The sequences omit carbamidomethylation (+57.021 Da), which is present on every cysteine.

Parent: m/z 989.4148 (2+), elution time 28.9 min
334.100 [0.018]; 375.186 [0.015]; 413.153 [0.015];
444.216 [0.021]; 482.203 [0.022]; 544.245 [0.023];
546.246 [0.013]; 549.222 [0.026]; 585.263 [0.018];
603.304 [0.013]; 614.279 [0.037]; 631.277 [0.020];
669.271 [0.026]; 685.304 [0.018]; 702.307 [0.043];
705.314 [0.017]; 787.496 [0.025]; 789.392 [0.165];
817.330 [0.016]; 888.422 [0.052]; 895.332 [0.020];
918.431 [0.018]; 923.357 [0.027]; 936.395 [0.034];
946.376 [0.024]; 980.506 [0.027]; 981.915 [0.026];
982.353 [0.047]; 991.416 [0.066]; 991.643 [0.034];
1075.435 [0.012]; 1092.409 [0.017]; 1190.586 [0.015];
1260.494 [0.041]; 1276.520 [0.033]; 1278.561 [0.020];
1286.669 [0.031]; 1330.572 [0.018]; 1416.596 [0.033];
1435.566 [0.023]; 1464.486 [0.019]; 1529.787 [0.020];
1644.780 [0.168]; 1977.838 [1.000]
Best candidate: SDMPLSADENEPEEWTK
Match confidence: 0.90
Modified residues: none
Elemental formula: C83H124N20O34S
Theoretical neutral mass: 1976.8310 Da
Explained intensity: 59%
Cleavages seen: 7 of 16
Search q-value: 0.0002
From protein: alpha-1,2-Mannosidase (PDIGIT_LOCUS15238, A0A9W4XX69)
Location: 544-560
Taxon: Periconia digitata
Residues the ladder does not order: S1-L5, P12-K17
Fragment annotation:
b4-H2O	413.153
b5	544.245
y4-NH3	546.246
b6	631.277
b7	702.307
y6	789.392
b8	817.330
y7	918.431
b9	946.376
y10	1276.520
y12-H2O	1416.596
parent	1977.838

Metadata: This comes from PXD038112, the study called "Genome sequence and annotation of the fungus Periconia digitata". The biological source of the sample is Periconia digitata. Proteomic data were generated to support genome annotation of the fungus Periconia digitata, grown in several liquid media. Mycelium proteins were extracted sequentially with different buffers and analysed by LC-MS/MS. Digestion: trypsin. Spectrometer: timsTOF Pro.